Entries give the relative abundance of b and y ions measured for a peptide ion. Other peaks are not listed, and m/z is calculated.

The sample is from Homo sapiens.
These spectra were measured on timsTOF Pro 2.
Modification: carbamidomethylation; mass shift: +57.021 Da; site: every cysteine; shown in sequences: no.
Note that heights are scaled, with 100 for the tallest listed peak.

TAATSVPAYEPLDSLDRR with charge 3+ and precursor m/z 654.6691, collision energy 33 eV
331.220 (40) (y2)
446.247 (44) (y3)
550.788 (57) (y9 2+)
646.363 (36) (y5)
716.365 (100) (y12 2+)
809.415 (45) (y14 2+)
859.939 (48) (y15 2+)
895.458 (55) (y16 2+)
930.976 (38) (y17 2+)
971.527 (38) (y8)
1201.610 (34) (b12)

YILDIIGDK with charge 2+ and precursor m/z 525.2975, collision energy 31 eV
319.161 (63) (y3)
432.245 (56) (y4)
505.266 (94) (b4)
545.329 (77) (y5)
660.356 (55) (y6)
773.440 (100) (y7)

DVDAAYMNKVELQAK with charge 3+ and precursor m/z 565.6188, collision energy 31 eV
215.103 (35) (b2)
346.208 (34) (y3)
401.167 (52) (b4)
459.293 (73) (y4)
465.274 (47) (y8 2+)
530.795 (52) (y9 2+)
554.261 (43) (b10 2+)
588.335 (39) (y5)
612.326 (53) (y10 2+)
647.845 (47) (y11 2+)
683.363 (44) (y12 2+)
687.404 (42) (y6)
740.877 (100) (y13 2+)
790.411 (8) (y14 2+)
815.499 (45) (y7)
929.541 (40) (y8)
1060.582 (23) (y9)
1223.645 (25) (y10)

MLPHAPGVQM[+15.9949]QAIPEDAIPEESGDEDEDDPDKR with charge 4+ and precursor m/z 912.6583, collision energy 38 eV
479.243 (61) (b4)
515.294 (90) (y4)
866.843 (77) (y15 2+)
931.482 (32) (b9)
1129.464 (100) (y20 2+)
1179.559 (60) (b22 2+)
1206.576 (35) (b11)
1277.613 (20) (b12)

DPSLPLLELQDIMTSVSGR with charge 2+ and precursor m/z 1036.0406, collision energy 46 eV
300.119 (100) (b3)
319.172 (64) (y3)
413.203 (81) (b4)
505.273 (57) (y5)
510.256 (85) (b5)
606.321 (92) (y6)
623.340 (61) (b6)
736.424 (84) (b7)
737.361 (73) (y7)
850.445 (89) (y8)
865.467 (29) (b8)
965.472 (48) (y9)
978.551 (52) (b9)
1093.531 (99) (y10)
1106.609 (15) (b10)
1206.615 (53) (y11)
1335.657 (57) (y12)
1448.741 (29) (y13)
1465.761 (45) (b13)

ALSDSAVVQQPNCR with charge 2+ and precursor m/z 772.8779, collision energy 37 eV
387.187 (33) (b4)
474.219 (61) (b5)
545.257 (89) (b6)
546.245 (100) (y4)
644.325 (47) (b7)
674.304 (30) (y5)
743.393 (26) (b8)
802.362 (41) (y6)
871.452 (56) (b9)
901.431 (53) (y7)
1000.499 (27) (y8)
1071.536 (26) (y9)
1158.568 (33) (y10)
1360.627 (25) (y12)

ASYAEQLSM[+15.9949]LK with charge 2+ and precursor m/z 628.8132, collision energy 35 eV
407.232 (33) (y3)
494.264 (8) (y4)
607.348 (39) (y5)
735.407 (52) (y6)
864.450 (28) (y7)
935.487 (100) (y8)

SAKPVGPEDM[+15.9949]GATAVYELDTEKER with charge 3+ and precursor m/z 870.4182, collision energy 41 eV
384.224 (47) (b4)
389.190 (45) (y6 2+)
432.257 (16) (y3)
540.314 (58) (b6)
591.786 (59) (y9 2+)
662.347 (41) (y5)
727.362 (45) (y12 2+)
777.374 (100) (y6)
860.398 (50) (b17 2+)
890.458 (34) (y7)
1019.500 (35) (y8)
1162.042 (43) (y21 2+)
1182.564 (41) (y9)
1281.632 (53) (y10)
1427.683 (31) (b15)

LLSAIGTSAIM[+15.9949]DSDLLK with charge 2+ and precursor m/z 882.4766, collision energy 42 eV
260.197 (41) (y2)
314.207 (37) (b3)
385.245 (100) (b4)
488.308 (34) (y4)
498.329 (51) (b5)
555.350 (98) (b6)
575.340 (37) (y5)
656.398 (51) (b7)
690.367 (50) (y6)
743.430 (41) (b8)
837.402 (31) (y7)
927.551 (45) (b10)
950.486 (41) (y8)
1021.523 (57) (y9)
1108.555 (36) (y10)
1209.603 (23) (y11)
1266.625 (37) (y12)
1379.709 (43) (y13)
1537.778 (31) (y15)

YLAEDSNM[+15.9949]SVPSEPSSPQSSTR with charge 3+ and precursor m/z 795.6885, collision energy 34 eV
381.691 (93) (y7 2+)
473.733 (100) (y9 2+)
477.234 (48) (b4)
630.297 (97) (y12 2+)
675.342 (53) (y6)
849.406 (74) (y8)
946.459 (39) (y9)
1027.404 (34) (b9)
1075.501 (46) (y10)
1126.472 (13) (b10)
1162.533 (44) (y11)
1259.586 (30) (y12)
1439.599 (58) (b13)

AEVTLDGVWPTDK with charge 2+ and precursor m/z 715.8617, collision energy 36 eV
401.203 (74) (b4)
460.240 (100) (y4)
686.336 (78) (b7)
802.409 (58) (y7)
917.436 (75) (y8)
1030.520 (90) (y9)
1131.568 (56) (y10)